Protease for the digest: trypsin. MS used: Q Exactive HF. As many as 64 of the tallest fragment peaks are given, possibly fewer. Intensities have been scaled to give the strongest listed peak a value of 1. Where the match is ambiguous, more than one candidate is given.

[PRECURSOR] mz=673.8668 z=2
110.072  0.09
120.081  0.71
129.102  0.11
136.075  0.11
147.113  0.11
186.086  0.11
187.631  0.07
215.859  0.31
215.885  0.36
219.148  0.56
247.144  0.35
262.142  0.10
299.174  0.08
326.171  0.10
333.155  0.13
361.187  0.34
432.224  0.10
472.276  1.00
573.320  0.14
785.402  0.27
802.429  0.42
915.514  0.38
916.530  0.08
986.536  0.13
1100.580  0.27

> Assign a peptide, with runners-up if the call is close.
VFNAIQTTPLDK (high, 99%)

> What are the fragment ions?
120.081 is imm(F); 129.102 is y1-H2O; 147.113 is y1; 186.086 is int. NA; 219.148 is a2; 247.144 is b2; 262.142 is y2; 326.171 is int. PLD; 333.155 is int. FNA; 361.187 is b3; 432.224 is b4; 472.276 is y4; 573.320 is y5; 785.402 is y7-NH3; 802.429 is y7; 915.514 is y8

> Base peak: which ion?
You are looking at y4 at m/z 472.276, which corresponds to the last 4 residues (PLDK), charge 1+.

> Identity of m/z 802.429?
m/z 802.429 represents y7, namely the last 7 residues (QTTPLDK), charge 1+.

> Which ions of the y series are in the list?
y1, y2, y4, y5, y7 and y8.